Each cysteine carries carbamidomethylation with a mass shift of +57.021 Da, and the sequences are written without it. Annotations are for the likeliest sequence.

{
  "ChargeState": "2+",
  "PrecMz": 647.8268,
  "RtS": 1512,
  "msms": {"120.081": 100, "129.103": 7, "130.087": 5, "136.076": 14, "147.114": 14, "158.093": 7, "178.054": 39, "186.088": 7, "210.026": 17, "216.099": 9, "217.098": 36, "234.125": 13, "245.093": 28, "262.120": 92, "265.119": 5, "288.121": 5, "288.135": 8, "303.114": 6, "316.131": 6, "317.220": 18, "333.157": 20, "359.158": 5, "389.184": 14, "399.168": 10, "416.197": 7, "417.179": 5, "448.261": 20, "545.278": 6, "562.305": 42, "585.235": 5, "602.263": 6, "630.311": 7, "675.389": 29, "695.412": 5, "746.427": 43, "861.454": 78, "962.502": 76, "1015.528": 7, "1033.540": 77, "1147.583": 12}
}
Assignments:
| m/z | ion |
|---|---|
| 120.08 | immonium F |
| 129.10 | y1-H2O+ |
| 130.09 | y1-NH3+ |
| 147.11 | y1+ |
| 158.09 | int(NA-CO) |
| 186.09 | int(NA) |
| 234.13 | a2+ |
| 245.09 | b2-NH3+ |
| 262.12 | b2+ |
| 288.12 | int(ATD) |
| 303.11 | int(NMG) |
| 316.13 | b3-NH3+ |
| 317.22 | y3+ |
| 333.16 | b3+ |
| 359.16 | int(ATDA) |
| 416.20 | b4-H2O+ |
| 417.18 | b4-NH3+ |
| 448.26 | y4+ |
| 545.28 | y5-NH3+ |
| 562.31 | y5+ |
| 602.26 | b6-H2O+ |
| 675.39 | y6+ |
| 746.43 | y7+ |
| 861.45 | y8+ |
| 962.50 | y9+ |
| 1015.53 | y10-H2O+ |
| 1033.54 | y10+ |
| 1147.58 | y11+ |
Best hit: FNATDAINMGIK (near certain, 99%)
Molecular formula: C56H91N15O18S | Precursor error: +0.3 ppm | Matched intensity: 82% | Protein match: cysteine desulfurase (csdB, Q1Q0I8) | Location: 70-81 | Measured neutral mass: 1293.639 Da | Peptide ends: one end was not made by the enzyme | Stretches of unproven order: G10-I11

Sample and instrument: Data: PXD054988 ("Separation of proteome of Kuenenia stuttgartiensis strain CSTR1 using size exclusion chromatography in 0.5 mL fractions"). The sample was prepared from Candidatus Kuenenia stuttgartensis. Cell extract of the anammox bacterium Kuenenia stuttgartiensis strain CSTR1 was separated by size exclusion chromatography into 0.5 mL fractions. Each fraction and the crude extract were analysed by shotgun proteomics to map protein elution profiles. Sample details: run type: fraction series; strain: CSTR1; material: cell extract; extract: size exclusion fraction F17 (0.5 mL); fraction: F17. Digestion was done with trypsin. Fragment spectra were generated by HCD and measured on Orbitrap Fusion.